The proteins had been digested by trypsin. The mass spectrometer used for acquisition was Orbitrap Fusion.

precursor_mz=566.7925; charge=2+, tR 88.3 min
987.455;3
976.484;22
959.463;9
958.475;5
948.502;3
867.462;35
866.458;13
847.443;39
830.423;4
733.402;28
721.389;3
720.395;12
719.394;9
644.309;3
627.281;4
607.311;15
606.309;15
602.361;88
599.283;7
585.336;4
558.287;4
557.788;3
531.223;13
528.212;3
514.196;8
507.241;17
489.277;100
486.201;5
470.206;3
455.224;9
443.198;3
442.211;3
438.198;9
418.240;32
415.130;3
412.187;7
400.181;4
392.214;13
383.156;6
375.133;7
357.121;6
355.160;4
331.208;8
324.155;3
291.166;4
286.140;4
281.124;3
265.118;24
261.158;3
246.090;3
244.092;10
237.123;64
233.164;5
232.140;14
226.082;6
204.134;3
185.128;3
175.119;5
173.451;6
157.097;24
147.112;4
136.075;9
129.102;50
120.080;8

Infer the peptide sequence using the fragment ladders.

Precursor record: m/z 566.7925 | charge 2+ | neutral mass 1131.570 Da.

Here is the y series, read from the C-terminus and starting from water plus a proton (19.018):
y1 175.119: +156.101 = R
y2 232.140: +57.021 = G
y3 331.208: +99.068 = V
y4 418.240: +87.032 = S
y5 489.277: +71.037 = A
y6 602.361: +113.084 = L/I
y7 733.402: +131.041 = M
y8 847.443: +114.041 = N
y9 976.484: +129.041 = E
From the final y ion to the whole peptide (MH+): 156.09 = a gap that could be R, or G + V

The b series goes from the N-terminus, and its starting value is a proton (1.007):
b ion 157.097: +156.090 = a gap that could be R, or G + V
b ion 286.140: +129.043 = E
b ion 400.181: +114.041 = N
b ion 531.223: +131.042 = M
b ion 644.309: +113.086 = L/I

The steps fix [156.090 Da]ENMLASVGR, where a mass stands for residues that they leave open. I and L are not distinguished.

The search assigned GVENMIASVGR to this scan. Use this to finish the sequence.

Gap 156.090 -> GV (156.090)
The whole peptide comes to 1131.571 Da, against 1131.570 measured.

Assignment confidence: 0.99
Matched peaks:
129.102  a2
157.097  b2
175.119  y1
185.128  int(IA)
226.082  int(EN-H2O)
232.140  y2
244.092  int(EN)
246.090  int(NM)
286.140  b3
331.208  y3
357.121  int(ENM-H2O)
375.133  int(ENM)
383.156  b4-NH3
400.181  b4
418.240  y4
489.277  y5
514.196  b5-NH3
531.223  b5
557.788  precursor-H2O²⁺
558.287  precursor-H2O²⁺ M+1
585.336  y6-NH3
602.361  y6
627.281  b6-NH3
644.309  b6
733.402  y7
830.423  y8-NH3
847.443  y8
959.463  y9-NH3
976.484  y9